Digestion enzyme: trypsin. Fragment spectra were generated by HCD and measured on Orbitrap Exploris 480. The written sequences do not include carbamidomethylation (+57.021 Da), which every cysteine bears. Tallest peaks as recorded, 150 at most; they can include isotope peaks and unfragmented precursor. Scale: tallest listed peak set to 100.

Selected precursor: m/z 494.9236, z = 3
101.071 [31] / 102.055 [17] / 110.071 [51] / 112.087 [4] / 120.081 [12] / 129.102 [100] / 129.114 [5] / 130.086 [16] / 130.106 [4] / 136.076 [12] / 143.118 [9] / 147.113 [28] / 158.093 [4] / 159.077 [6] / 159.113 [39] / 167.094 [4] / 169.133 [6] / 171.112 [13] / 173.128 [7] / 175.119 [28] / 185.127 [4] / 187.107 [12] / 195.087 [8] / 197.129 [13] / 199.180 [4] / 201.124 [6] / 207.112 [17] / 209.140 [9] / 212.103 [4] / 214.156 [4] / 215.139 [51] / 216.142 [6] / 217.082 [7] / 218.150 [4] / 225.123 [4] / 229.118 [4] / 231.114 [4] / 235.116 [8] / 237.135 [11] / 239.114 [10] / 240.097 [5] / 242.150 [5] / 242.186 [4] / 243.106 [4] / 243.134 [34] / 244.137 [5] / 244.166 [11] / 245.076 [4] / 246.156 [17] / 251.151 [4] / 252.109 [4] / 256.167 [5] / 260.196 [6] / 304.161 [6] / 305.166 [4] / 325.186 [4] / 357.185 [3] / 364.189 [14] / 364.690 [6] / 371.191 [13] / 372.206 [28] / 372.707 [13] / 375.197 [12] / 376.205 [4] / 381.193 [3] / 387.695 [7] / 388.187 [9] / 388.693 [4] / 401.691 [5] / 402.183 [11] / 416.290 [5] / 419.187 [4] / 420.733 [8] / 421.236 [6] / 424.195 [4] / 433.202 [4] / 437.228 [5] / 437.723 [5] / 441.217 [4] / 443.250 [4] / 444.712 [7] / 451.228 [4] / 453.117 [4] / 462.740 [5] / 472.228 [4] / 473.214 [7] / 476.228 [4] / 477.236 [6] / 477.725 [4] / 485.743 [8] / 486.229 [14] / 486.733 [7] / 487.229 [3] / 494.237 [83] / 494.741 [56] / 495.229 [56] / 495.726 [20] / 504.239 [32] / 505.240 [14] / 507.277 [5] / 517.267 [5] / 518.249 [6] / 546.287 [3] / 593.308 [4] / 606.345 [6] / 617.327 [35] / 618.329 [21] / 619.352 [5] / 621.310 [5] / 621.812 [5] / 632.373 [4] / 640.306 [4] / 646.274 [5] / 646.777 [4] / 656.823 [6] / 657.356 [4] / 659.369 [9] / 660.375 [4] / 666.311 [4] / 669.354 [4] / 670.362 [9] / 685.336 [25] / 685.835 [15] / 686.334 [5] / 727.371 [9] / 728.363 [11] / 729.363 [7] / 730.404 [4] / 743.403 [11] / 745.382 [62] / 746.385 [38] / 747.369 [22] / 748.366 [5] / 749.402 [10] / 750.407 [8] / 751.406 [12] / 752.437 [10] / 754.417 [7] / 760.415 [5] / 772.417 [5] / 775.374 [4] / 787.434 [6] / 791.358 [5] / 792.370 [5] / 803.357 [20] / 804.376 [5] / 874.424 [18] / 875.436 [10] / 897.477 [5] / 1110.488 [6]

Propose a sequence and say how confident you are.
LGATDQHQTDGVIK [very high]

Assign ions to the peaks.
[(129.102, "y1-H2O"), (110.071, "immonium H"), (101.071, "immonium Q"), (147.113, "y1"), (685.336, "y13²⁺"), (130.086, "y1-NH3"), (685.835, "y13²⁺ M+1"), (171.112, "b2"), (143.118, "a2"), (656.823, "y12²⁺"), (260.196, "y2"), (760.415, "y7"), (621.310, "y11²⁺"), (686.334, "y13²⁺ M+2"), (897.477, "y8"), (621.812, "y11²⁺ M+1"), (416.290, "y4"), (242.150, "b3"), (130.106, "y1-H2O M+1"), (242.186, "y2-H2O"), (214.156, "a3"), (325.186, "b4-H2O")]

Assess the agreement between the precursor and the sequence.
Error in ppm: +1.0 (calculated m/z 494.9231).

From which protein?
LacI family transcriptional regulator (pRL120732, Q1M385, Rhizobium johnstonii), residues 238 to 251 (other genes whose proteins hold it: 4).